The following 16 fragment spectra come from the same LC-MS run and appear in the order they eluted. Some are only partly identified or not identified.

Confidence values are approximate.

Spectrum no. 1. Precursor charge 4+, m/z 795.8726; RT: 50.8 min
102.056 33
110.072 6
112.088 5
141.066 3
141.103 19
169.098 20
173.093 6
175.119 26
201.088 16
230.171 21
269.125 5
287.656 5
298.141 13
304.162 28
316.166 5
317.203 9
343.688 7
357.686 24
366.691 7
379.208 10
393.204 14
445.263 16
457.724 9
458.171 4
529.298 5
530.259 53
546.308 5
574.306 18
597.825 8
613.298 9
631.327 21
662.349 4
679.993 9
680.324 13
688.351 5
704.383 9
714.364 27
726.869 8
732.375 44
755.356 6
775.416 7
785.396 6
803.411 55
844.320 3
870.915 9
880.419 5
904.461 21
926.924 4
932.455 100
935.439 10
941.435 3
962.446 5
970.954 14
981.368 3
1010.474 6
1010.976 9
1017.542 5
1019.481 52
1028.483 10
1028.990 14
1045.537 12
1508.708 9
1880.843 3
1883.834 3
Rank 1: [TMT6plex]-SQEGTAEIPAEC[Carbamidomethyl]QEEHSK[TMT6plex]T[Phospho]PEER
Estimated confidence: fairly confident
Other contenders: [TMT6plex]-SQEGTAEIPAEC[Carbamidomethyl]QEEHS[Phospho]K[TMT6plex]TPEER, doubtful
Chemical formula: C122[13C]8H209N34[15N]2O52PS | Cleavages seen: 11 of 22 | Residues whose order the peaks leave open: P9-T19, P20-E21
Fragment matches for the first candidate:
mz,ion
175.119,y1
304.162,y2
530.259,y4
317.203,b1
445.263,b2
574.306,b3
631.327,b4
732.375,b5
803.411,b6
932.455,b7
1045.537,b8
613.298,y5-H3PO4
529.298,y7-H3PO4²⁺
597.825,y8-H3PO4²⁺
662.349,y9-H3PO4²⁺
726.869,y10-H3PO4²⁺
870.915,y12-H3PO4²⁺
935.439,y13-H3PO4²⁺
970.954,y14-H3PO4²⁺
1019.481,y15-H3PO4²⁺
714.364,b5-H2O
785.396,b6-H2O
546.308,a3
704.383,a5
775.416,a6
904.461,a7
1017.542,a8
141.103,internal PA-CO
169.098,internal PA
173.093,internal TA
201.088,internal AE
298.141,internal PAE
458.171,internal PAEC[Carbamidomethyl]
102.056,E immonium
110.072,H immonium
112.088,R-NH3 immonium
230.171,cleaved tag

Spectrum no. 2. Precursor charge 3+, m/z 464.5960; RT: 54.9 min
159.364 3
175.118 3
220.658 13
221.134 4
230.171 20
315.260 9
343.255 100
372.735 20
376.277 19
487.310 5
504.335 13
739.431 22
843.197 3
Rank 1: [TMT6plex]-LPPSS[Phospho]PQK[TMT6plex]
Estimated confidence: leaning
Other contenders: [TMT6plex]-LPPS[Phospho]SPQK[TMT6plex], doubtful
Fragment matches for the first candidate:
mz,ion
376.277,y1
504.335,y2
343.255,b1
487.310,y2-NH3
315.260,a1
230.171,cleaved tag

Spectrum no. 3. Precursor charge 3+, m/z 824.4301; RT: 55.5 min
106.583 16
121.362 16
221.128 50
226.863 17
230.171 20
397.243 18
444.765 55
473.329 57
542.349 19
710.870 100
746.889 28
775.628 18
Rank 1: [TMT6plex]-K[TMT6plex]EGDGSATTDAAPATS[Phospho]PK[TMT6plex]
Estimated confidence: tentative
Fragment matches:
mz,ion
473.329,y2
444.765,b4²⁺
710.870,b10²⁺
542.349,y3-H3PO4
230.171,cleaved tag

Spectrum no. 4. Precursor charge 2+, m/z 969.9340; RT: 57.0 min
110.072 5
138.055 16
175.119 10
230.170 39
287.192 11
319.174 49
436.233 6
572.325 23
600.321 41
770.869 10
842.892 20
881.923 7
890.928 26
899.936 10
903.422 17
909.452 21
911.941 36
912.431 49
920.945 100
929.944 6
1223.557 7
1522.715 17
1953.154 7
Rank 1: [TMT6plex]-GPSEPPDRLS[Phospho]C[Carbamidomethyl]DGSR
Estimated confidence: fairly confident
Chemical formula: C72[13C]4H125N23[15N]O31PS | Cleavages seen: 5 of 14 | Residues whose order the peaks leave open: P2-E4, P5-D7, R8-D12, G13-S14
Fragment matches:
mz,ion
175.119,y1
319.174,y3
287.192,b1
600.321,b4
909.452,b7
1522.715,b12-H3PO4
572.325,a4
920.945,precursor-H3PO4²⁺
230.170,cleaved tag

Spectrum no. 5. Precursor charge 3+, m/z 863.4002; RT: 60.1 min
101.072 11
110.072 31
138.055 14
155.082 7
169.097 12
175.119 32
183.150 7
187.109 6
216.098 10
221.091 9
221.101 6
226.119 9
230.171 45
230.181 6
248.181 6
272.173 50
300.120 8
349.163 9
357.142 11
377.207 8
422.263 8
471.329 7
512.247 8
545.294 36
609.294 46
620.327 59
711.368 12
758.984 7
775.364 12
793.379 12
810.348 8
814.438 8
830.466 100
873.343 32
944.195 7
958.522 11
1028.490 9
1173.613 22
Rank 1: [TMT6plex]-M[Oxidation]YS[Phospho]PSPSDGPASQQPLPNHPR
Estimated confidence: fairly confident
Chemical formula: C105[13C]4H168N30[15N]O38PS | Cleavages seen: 7 of 20 | Residues whose order the peaks leave open: Y2-A11, S12-Q13, P15-L16, P17-H19
Fragment matches:
mz,ion
175.119,y1
272.173,y2
620.327,y5
830.466,y7
958.522,y8
1173.613,y10
377.207,b1
609.294,b3-H3PO4
793.379,b5-H3PO4
873.343,b5-H2O
155.082,internal GP
169.097,internal PA
216.098,internal SQ
226.119,internal QP
300.120,internal PSD
349.163,internal PNH
357.142,internal PSDG
512.247,internal PASQQ
101.072,Q immonium
110.072,H immonium
230.171,cleaved tag

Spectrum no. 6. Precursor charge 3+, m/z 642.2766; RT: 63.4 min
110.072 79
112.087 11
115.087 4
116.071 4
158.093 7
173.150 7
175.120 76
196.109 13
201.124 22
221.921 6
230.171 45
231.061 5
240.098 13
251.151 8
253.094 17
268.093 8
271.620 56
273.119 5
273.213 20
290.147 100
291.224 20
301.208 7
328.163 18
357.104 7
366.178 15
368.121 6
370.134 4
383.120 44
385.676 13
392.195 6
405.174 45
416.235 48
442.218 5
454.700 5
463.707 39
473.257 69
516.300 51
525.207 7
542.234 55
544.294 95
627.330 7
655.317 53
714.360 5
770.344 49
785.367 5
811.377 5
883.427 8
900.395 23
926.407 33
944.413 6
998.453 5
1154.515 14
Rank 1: [TMT6plex]-ADGATS[Phospho]DDLDLHDDR
Estimated confidence: tentative
Other contenders: [TMT6plex]-ADGAT[Phospho]SDDLDLHDDR, doubtful
Fragment matches for the first candidate:
mz,ion
175.120,y1
290.147,y2
405.174,y3
542.234,y4
271.620,y4²⁺
655.317,y5
328.163,y5²⁺
770.344,y6
385.676,y6²⁺
883.427,y7
442.218,y7²⁺
998.453,y8
301.208,b1
416.235,b2
473.257,b3
544.294,b4
158.093,y1-NH3
273.119,y2-NH3
525.207,y4-NH3
627.330,b5-H2O
714.360,b6-H3PO4
944.413,b8-H3PO4
273.213,a1
516.300,a4
231.061,internal DD
251.151,internal LH
253.094,internal HD
366.178,internal DLH
368.121,internal HDD
110.072,H immonium
112.087,R-NH3 immonium
230.171,cleaved tag

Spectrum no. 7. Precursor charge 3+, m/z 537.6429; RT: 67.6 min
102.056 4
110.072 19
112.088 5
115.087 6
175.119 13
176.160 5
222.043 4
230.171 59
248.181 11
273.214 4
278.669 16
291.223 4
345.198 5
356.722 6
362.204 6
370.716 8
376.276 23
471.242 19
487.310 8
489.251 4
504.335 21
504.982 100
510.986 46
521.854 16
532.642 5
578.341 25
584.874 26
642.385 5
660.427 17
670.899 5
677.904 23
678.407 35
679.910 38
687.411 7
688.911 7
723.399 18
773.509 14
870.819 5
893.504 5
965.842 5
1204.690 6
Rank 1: [TMT6plex]-DGS[Phospho]LRLGVQK[TMT6plex]
Estimated confidence: confident
Chemical formula: C61[13C]8H122N17[15N]2O22P | Cleavages seen: 6 of 9 | Residues whose order the peaks leave open: G2-S3, L4-R5, G7-V8
Fragment matches:
mz,ion
376.276,y1
504.335,y2
660.427,y4
773.509,y5
521.854,y7²⁺
345.198,b1
487.310,y2-NH3
584.874,y9-H3PO4²⁺
471.242,b3-H3PO4
370.716,b5-H3PO4²⁺
504.982,precursor-H3PO4³⁺
112.088,R-NH3 immonium
230.171,cleaved tag

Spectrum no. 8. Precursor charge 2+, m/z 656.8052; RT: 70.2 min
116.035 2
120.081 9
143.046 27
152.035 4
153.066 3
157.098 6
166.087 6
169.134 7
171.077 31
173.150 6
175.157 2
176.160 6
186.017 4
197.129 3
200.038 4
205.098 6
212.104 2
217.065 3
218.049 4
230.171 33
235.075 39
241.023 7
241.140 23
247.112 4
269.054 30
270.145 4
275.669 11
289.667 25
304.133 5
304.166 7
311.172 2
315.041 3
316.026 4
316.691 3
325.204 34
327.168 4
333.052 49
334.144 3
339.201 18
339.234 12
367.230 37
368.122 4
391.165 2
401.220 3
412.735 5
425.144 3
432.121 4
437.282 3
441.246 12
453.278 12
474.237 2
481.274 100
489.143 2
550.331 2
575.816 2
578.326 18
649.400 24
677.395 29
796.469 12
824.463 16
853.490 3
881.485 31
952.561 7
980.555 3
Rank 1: [TMT6plex]-HNPVFGVM[Oxidation]S[Phospho]
Estimated confidence: confident
Chemical formula: C52[13C]4H87N13[15N]O18PS | Cleavages seen: 8 of 8 | Residues whose order the peaks leave open: none
Fragment matches:
mz,ion
186.017,y1
333.052,y2
432.121,y3
489.143,y4
367.230,b1
481.274,b2
578.326,b3
677.395,b4
339.201,b4²⁺
824.463,b5
412.735,b5²⁺
881.485,b6
441.246,b6²⁺
980.555,b7
235.075,y2-H3PO4
269.054,y2-CH4SO
315.041,y2-H2O
334.144,y3-H3PO4
368.122,y3-CH4SO
391.165,y4-H3PO4
425.144,y4-CH4SO
339.234,a1
453.278,a2
550.331,a3
649.400,a4
796.469,a5
853.490,a6
952.561,a7
157.098,internal GV
169.134,internal PV-CO
197.129,internal PV
205.098,internal FG
212.104,internal NP
247.112,internal VM[Oxidation]
304.133,internal GVM[Oxidation]
304.166,internal VFG
311.172,internal NPV
401.220,internal PVFG
120.081,F immonium
230.171,cleaved tag

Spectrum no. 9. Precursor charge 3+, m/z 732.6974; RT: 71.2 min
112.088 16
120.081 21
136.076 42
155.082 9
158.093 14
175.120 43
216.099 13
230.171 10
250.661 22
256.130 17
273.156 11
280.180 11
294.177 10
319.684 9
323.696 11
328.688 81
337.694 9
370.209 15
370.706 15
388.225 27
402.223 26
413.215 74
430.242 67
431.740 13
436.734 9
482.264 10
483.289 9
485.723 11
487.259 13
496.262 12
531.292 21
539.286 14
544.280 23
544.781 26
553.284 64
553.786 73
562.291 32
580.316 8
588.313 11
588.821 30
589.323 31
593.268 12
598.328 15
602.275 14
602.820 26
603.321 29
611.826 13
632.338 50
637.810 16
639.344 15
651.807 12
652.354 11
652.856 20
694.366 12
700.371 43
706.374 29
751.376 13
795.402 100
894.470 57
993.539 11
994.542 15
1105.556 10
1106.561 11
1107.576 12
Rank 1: [TMT6plex]-NRSS[Phospho]FSTNVVYTTPGTR
Estimated confidence: fairly confident
Other contenders: [TMT6plex]-NRS[Phospho]SFSTNVVYTTPGTR, doubtful
Chemical formula: C88[13C]4H148N26[15N]O33P | Cleavages seen: 10 of 16 | Residues whose order the peaks leave open: N1-R2, S4-T7, P14-T16
Fragment matches for the first candidate:
mz,ion
175.120,y1
430.242,y4
531.292,y5
632.338,y6
795.402,y7
894.470,y8
993.539,y9
1107.576,y10
250.661,b2²⁺
294.177,b3²⁺
602.275,b8²⁺
651.807,b9²⁺
158.093,y1-NH3
413.215,y4-NH3
483.289,b2-NH3
328.688,b4-H3PO4²⁺
402.223,b5-H3PO4²⁺
485.723,b6-H2O²⁺
496.262,b7-H3PO4²⁺
1105.556,b8-H3PO4
553.284,b8-H3PO4²⁺
593.268,b8-H2O²⁺
602.820,b9-H3PO4²⁺
652.354,b10-H3PO4²⁺
155.082,internal PG
216.099,internal TN
256.130,internal TPG
112.088,R-NH3 immonium
120.081,F immonium
136.076,Y immonium
230.171,cleaved tag
553.786,b8-H3PO4²⁺ 13C
603.321,b9-H3PO4²⁺ 13C
1106.561,b8-H3PO4 13C

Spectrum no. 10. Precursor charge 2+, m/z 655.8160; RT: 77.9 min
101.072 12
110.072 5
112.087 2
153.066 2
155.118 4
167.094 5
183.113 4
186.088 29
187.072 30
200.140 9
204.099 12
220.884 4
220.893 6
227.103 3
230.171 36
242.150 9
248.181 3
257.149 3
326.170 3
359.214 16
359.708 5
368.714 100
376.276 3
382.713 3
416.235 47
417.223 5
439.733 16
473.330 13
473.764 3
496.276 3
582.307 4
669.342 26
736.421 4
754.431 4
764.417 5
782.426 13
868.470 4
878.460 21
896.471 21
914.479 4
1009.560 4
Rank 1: [TMT6plex]-EGPSS[Phospho]LNLQG
Estimated confidence: tentative
Other contenders: [TMT6plex]-EGPS[Phospho]SLNLQG, tentative
Fragment matches for the first candidate:
mz,ion
204.099,y2
359.214,b1
416.235,b2
186.088,y2-H2O
187.072,y2-NH3
582.307,b4-H2O
669.342,b5-H3PO4
782.426,b6-H3PO4
896.471,b7-H3PO4
1009.560,b8-H3PO4
101.072,Q immonium
230.171,cleaved tag

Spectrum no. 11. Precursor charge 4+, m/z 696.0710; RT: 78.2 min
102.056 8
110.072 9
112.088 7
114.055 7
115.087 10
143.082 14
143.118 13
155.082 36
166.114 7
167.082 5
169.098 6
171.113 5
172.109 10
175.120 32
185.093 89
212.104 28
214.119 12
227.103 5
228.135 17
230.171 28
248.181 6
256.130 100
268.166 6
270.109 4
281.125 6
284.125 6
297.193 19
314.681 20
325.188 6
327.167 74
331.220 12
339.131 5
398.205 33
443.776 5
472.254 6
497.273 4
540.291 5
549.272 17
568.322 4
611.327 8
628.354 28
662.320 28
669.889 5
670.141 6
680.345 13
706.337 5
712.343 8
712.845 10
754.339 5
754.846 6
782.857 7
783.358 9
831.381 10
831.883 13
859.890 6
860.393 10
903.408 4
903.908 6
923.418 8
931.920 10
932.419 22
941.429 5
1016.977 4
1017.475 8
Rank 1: [Acetyl]-AAAAAVGPGLGSGPGDS[Phospho]PEGPEADAPERR
Estimated confidence: confident
Chemical formula: C112H178N35O46P | Cleavages seen: 11 of 28 | Residues whose order the peaks leave open: G7-S17, P18-E19, G20-D24, A25-E27
Fragment matches:
mz,ion
175.120,y1
331.220,y2
166.114,y2²⁺
628.354,y5
314.681,y5²⁺
549.272,y10²⁺
662.320,y12²⁺
114.055,b1
185.093,b2
256.130,b3
327.167,b4
398.205,b5
497.273,b6
540.291,y4-NH3
611.327,y5-NH3
754.339,y14-H3PO4²⁺
782.857,y15-H3PO4²⁺
831.381,y16-H3PO4²⁺
859.890,y17-H3PO4²⁺
903.408,y18-H3PO4²⁺
931.920,y19-H3PO4²⁺
1016.977,y21-H3PO4²⁺
167.082,b2-H2O
228.135,a3
115.087,internal AA-CO
143.082,internal AA
143.118,internal AV-CO
155.082,internal GP
169.098,internal AP
171.113,internal AV
212.104,internal GPG
214.119,internal AAA
227.103,internal PE
268.166,internal PGL
270.109,internal PGD
284.125,internal PEG
325.188,internal AVGP
102.056,E immonium
112.088,R-NH3 immonium
754.846,y14-H3PO4²⁺ 13C
783.358,y15-H3PO4²⁺ 13C
831.883,y16-H3PO4²⁺ 13C
860.393,y17-H3PO4²⁺ 13C
903.908,y18-H3PO4²⁺ 13C
932.419,y19-H3PO4²⁺ 13C
1017.475,y21-H3PO4²⁺ 13C

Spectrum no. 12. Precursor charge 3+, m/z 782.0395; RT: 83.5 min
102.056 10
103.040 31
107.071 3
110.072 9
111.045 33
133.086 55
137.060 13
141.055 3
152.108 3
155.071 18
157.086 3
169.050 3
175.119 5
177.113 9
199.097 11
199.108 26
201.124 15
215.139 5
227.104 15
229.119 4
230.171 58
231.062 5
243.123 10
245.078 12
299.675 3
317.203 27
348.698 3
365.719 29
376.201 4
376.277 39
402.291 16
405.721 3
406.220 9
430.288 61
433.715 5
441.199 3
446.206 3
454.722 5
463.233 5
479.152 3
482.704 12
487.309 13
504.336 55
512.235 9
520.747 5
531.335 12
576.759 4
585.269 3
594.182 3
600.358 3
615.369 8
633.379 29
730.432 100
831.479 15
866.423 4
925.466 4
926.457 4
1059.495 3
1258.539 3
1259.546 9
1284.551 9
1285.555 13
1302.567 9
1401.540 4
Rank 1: [TMT6plex]-SITS[Phospho]NNDDEDLTPEQK[TMT6plex]
Estimated confidence: confident
Chemical formula: C88[13C]8H157N22[15N]2O41P | Cleavages seen: 8 of 15 | Residues whose order the peaks leave open: S4-L11
Fragment matches:
mz,ion
376.277,y1
504.336,y2
633.379,y3
730.432,y4
365.719,y4²⁺
831.479,y5
317.203,b1
430.288,b2
531.335,b3
487.309,y2-NH3
615.369,y3-H2O
600.358,b4-H3PO4
1302.567,b10-H3PO4
402.291,a2
199.108,internal TP
201.124,internal DL-CO
215.139,internal IT
227.104,internal PE
229.119,internal DL
231.062,internal DD
245.078,internal DE
102.056,E immonium
230.171,cleaved tag

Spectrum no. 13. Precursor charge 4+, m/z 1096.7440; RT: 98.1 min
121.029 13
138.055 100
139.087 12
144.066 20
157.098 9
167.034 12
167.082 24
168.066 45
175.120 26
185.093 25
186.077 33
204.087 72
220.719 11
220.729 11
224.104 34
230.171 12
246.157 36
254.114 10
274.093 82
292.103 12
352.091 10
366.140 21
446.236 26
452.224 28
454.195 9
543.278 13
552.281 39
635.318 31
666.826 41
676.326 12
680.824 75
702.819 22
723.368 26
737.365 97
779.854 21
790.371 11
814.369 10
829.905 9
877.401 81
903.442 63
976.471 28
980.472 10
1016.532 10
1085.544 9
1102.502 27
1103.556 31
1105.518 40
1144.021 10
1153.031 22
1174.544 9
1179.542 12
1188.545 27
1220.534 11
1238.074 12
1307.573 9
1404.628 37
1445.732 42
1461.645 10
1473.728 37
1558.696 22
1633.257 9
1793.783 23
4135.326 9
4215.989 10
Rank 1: [TMT6plex]-SRDAEDLSPC[Carbamidomethyl]LPSSSQEDTAVPSS[Phospho]PGPSDEVSNTEAEAR
Estimated confidence: fairly confident
Other contenders: [TMT6plex]-SRDAEDLSPC[Carbamidomethyl]LPSSSQEDTAVPS[Phospho]SPGPSDEVSNTEAEAR, doubtful
Chemical formula: C171[13C]4H281N49[15N]O77PS | Cleavages seen: 23 of 38 | Residues whose order the peaks leave open: S1-D6, P9-C10, P12-Q16, E17-D18, P22-S24, T34-E35, A36-E37
Fragment matches for the first candidate:
mz,ion
175.120,y1
246.157,y2
446.236,y4
676.326,y6
790.371,y7
877.401,y8
976.471,y9
1105.518,y10
1220.534,y11
1307.573,y12
1404.628,y13
702.819,y13²⁺
1461.645,y14
1558.696,y15
779.854,y15²⁺
903.442,b6
452.224,b6²⁺
1016.532,b7
1103.556,b8
552.281,b8²⁺
680.824,b10²⁺
1473.728,b11
737.365,b11²⁺
980.472,b16²⁺
1102.502,b18²⁺
1153.031,b19²⁺
1188.545,b20²⁺
1238.074,b21²⁺
814.369,y16-H3PO4²⁺
1085.544,b8-H2O
543.278,b8-H2O²⁺
1144.021,b19-H2O²⁺
1179.542,b20-H2O²⁺
1445.732,a11
157.098,internal SP-CO
167.082,internal SP-H2O
185.093,internal SP
352.091,internal PSS[Phospho]
454.195,internal PGPSD
230.171,cleaved tag

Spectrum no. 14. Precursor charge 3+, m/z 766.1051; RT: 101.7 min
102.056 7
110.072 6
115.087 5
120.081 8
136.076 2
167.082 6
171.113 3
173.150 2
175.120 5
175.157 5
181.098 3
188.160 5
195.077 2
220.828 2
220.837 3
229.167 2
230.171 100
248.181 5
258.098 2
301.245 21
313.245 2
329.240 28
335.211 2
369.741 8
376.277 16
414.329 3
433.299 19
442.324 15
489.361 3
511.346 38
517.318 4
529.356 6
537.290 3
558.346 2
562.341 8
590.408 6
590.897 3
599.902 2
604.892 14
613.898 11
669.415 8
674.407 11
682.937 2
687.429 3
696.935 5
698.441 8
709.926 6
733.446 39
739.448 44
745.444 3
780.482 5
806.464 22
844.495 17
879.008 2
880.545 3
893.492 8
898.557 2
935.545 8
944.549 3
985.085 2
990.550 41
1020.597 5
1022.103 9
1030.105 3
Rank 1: [TMT6plex]-VLS[Phospho]PTAAK[TMT6plex]PSPFEGK[TMT6plex]
Estimated confidence: fairly confident
Chemical formula: C94[13C]12H174N20[15N]3O30P | Cleavages seen: 12 of 14 | Residues whose order the peaks leave open: P4-T5, P11-F12
Fragment matches:
mz,ion
376.277,y1
433.299,y2
562.341,y3
806.464,y5
893.492,y6
990.550,y7
674.407,y8²⁺
709.926,y9²⁺
745.444,y10²⁺
844.495,y12²⁺
329.240,b1
442.324,b2
879.008,y13-H3PO4²⁺
935.545,y14-H3PO4²⁺
511.346,b3-H3PO4
780.482,b6-H3PO4
604.892,b8-H3PO4²⁺
696.935,b10-H3PO4²⁺
301.245,a1
414.329,a2
733.446,precursor-H3PO4³⁺
698.441,internal PTAAK[TMT6plex]
102.056,E immonium
120.081,F immonium
230.171,cleaved tag

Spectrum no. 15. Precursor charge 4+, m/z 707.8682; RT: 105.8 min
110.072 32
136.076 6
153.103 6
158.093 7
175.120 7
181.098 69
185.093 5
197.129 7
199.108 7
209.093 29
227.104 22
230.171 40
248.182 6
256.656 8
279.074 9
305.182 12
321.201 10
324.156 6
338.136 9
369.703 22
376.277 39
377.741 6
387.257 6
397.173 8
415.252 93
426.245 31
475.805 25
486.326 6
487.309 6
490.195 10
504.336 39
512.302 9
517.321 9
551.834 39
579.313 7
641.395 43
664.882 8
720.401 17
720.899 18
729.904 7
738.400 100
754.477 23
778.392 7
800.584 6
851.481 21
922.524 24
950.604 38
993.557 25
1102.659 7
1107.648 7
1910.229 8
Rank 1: [TMT6plex]-GQPPELAALPT[Phospho]PEST[Phospho]PVLHQK[TMT6plex]
Estimated confidence: tentative
Other contenders: [TMT6plex]-GQPPELAALPTPES[Phospho]T[Phospho]PVLHQK[TMT6plex], tentative; [TMT6plex]-GQPPELAALPT[Phospho]PES[Phospho]TPVLHQK[TMT6plex], doubtful
Fragment matches for the first candidate:
mz,ion
376.277,y1
504.336,y2
641.395,y3
321.201,y3²⁺
754.477,y4
377.741,y4²⁺
950.604,y6
475.805,y6²⁺
415.252,b2
512.302,b3
738.400,b5
851.481,b6
922.524,b7
993.557,b8
486.326,y2-H2O
487.309,y2-NH3
517.321,y7-H3PO4²⁺
387.257,a2
197.129,internal PV
199.108,internal PE-CO
209.093,internal PE-H2O
227.104,internal PE
279.074,internal PT[Phospho]
324.156,internal PPE
579.313,internal PPELAA
110.072,H immonium
230.171,cleaved tag

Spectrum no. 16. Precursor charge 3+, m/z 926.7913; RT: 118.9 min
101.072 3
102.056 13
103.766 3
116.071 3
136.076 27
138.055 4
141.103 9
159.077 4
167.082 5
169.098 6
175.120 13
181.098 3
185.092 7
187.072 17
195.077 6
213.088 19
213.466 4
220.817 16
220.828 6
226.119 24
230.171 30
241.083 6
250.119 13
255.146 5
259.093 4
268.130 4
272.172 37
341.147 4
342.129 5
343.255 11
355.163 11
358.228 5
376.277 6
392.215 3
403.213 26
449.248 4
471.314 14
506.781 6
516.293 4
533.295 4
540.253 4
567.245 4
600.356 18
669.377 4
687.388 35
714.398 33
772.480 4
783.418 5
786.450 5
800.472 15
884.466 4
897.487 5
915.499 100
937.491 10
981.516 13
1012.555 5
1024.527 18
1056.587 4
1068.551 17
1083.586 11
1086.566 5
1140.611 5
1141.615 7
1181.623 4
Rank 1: [TMT6plex]-LQESIDPAGEETISPTS[Phospho]PTLMPR
Estimated confidence: confident
Chemical formula: C113[13C]4H194N28[15N]O44PS | Cleavages seen: 15 of 22 | Residues whose order the peaks leave open: E10-S14, P15-S17, P18-T19
Fragment matches:
mz,ion
175.120,y1
272.172,y2
403.213,y3
516.293,y4
714.398,y6
540.253,y9²⁺
343.255,b1
471.314,b2
600.356,b3
687.388,b4
800.472,b5
915.499,b6
1012.555,b7
1083.586,b8
1140.611,b9
255.146,y2-NH3
783.418,y7-H3PO4
392.215,y7-H3PO4²⁺
884.466,y8-H3PO4
981.516,y9-H3PO4
1068.551,y10-H3PO4
669.377,b4-H2O
897.487,b6-H2O
772.480,a5
141.103,internal PA-CO
159.077,internal GE-CO
167.082,internal SP-H2O
169.098,internal PA
185.092,internal SP
187.072,internal GE
213.088,internal DP
226.119,internal PAG
241.083,internal EE-H2O
259.093,internal EE
341.147,internal DPAG
355.163,internal PAGE
101.072,Q immonium
102.056,E immonium
230.171,cleaved tag

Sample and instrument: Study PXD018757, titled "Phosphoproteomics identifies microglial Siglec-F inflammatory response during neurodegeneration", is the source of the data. The sample material stems from Mus musculus. Sample conditions: method: TMT labelled, phosphopeptide enrichment, LC-MS/MS. Protein digestion was performed with trypsin. Fragmentation: HCD.